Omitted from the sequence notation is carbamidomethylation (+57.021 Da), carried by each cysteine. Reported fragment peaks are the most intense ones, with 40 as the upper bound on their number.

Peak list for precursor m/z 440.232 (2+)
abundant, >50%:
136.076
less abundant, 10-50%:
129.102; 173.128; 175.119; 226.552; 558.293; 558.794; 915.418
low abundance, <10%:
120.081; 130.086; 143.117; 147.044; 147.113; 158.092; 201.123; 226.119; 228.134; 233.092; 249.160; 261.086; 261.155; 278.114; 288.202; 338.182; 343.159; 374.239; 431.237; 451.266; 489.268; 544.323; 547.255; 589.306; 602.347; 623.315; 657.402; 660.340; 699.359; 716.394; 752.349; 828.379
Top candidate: YNLDINK
Probability: 0.99
Calculated mass: 878.4498 Da
Cleavages seen: 6 of 6
Neutral mass: 878.449 Da
Order taken from the database: none
Matched peaks: 147.113 is y1; 261.155 is y2; 374.239 is y3; 489.268 is y4; 602.347 is y5; 716.394 is y6; 278.114 is b2; 129.102 is y1-H2O; 130.086 is y1-NH3; 699.359 is y6-NH3; 261.086 is b2-NH3; 343.159 is NLD internal; 136.076 is imm(Y)

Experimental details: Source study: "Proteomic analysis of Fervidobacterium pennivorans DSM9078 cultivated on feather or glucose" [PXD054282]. The sample analysed here came from Fervidobacterium pennivorans DSM 9078. The sample: strain: DSM 9078; genome: CP003260. Digestion protease: trypsin. What were the spectra measured on? Orbitrap Exploris 480.